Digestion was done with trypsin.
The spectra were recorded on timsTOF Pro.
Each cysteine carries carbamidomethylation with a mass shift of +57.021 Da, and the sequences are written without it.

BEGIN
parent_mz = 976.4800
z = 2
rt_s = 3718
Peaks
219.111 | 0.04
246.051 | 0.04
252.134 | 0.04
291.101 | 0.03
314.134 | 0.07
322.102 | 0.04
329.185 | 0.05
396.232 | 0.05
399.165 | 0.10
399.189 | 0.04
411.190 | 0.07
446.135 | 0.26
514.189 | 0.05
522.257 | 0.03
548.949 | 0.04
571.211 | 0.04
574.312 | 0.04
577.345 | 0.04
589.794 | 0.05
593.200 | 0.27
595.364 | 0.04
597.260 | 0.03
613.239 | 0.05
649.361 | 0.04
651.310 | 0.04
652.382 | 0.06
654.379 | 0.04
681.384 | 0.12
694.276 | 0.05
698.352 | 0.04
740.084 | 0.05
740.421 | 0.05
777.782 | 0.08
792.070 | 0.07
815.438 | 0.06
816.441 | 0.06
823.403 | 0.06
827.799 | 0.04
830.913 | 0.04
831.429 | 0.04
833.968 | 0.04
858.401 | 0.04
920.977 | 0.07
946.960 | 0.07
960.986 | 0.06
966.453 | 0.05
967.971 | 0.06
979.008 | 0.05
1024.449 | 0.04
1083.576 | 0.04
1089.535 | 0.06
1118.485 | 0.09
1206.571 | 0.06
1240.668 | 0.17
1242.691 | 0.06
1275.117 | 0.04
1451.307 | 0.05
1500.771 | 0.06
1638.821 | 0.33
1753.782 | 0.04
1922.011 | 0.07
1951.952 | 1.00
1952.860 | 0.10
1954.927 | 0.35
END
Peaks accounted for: b3 (314.134), b4 (411.190), y5-18 (577.345), y5 (595.364), b5 (597.260), y6 (652.382), b6-18 (694.276), y7 (815.438), y7 isotope (816.441), precursor-17^2 (967.971), b9 (1024.449), y11 (1240.668), y14 (1638.821), precursor (1951.952)
Peptide call: (+27.99)-IGDPWDPNTLYGPLHTK
Probability correct: 85%
Other possibilities: another sequence or form [15%]
Modified residues: formylation on the N-terminus
Molecular formula: C90H130N22O27
Theoretical neutral mass: 1950.9476 Da
Explained intensity: 38%
Precursor neutral mass: 1950.945 Da